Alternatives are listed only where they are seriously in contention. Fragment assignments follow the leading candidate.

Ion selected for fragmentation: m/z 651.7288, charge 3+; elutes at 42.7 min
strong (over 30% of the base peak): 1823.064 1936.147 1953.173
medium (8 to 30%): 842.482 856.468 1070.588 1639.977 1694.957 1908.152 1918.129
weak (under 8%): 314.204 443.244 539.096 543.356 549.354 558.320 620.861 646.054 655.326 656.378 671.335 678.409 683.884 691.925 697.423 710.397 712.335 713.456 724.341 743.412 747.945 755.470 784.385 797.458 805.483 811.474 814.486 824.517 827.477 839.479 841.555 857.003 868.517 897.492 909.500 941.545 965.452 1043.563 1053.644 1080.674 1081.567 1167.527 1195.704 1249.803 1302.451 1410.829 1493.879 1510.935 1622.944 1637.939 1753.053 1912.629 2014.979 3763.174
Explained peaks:
543.36,y(6)
713.46,y(8)
841.56,y(9)
549.35,y(12)^2+
691.93,y(15)^2+
1510.94,y(16)
1639.98,y(17)
1753.05,y(18)
314.20,b(3)
443.24,b(4)
856.47,b(8)
620.86,b(12)^2+
656.38,b(13)^2+
1410.83,b(14)
1637.94,b(17)
1694.96,b(18)
1823.06,b(19)
824.52,y(9)-NH3
1080.67,y(12)-NH3
1195.70,y(13)-NH3
1493.88,y(16)-NH3
1622.94,y(17)-NH3
811.47,y(17)-H2O^2+
868.52,y(18)-NH3^2+
839.48,b(18)-NH3^2+
646.05,p-NH3^3+
1953.17,p
Call: SLLEKGLDGAKKAVGGLGKL-(-0.98), probability 0.99
Molecular formula: C87H157N25O25; Calculated mass: 1952.1782 Da; Precursor mass error: -7.0 ppm; Intensity explained: 60%; From protein: Dermcidin (DCD, P81605); Position in protein: 64-83; Order not shown by the fragments: S1-L2, G6-D8, G9-K11, G15-L17
Probably mixed in: RYVPINVVETL [z=2] - b(6) 743.41, b(7) 842.48, b(8) 941.55, b(9) 1070.59

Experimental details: The sample is from Homo sapiens. Conditions of this sample: material: pleural effusion cells; clinical group: epithelioid malignant pleural mesothelioma; extract: HLA class I peptides (W6/32 immunoprecipitation). There was no protease digestion in this experiment. Instrument = Bruker Daltonics timsTOF series.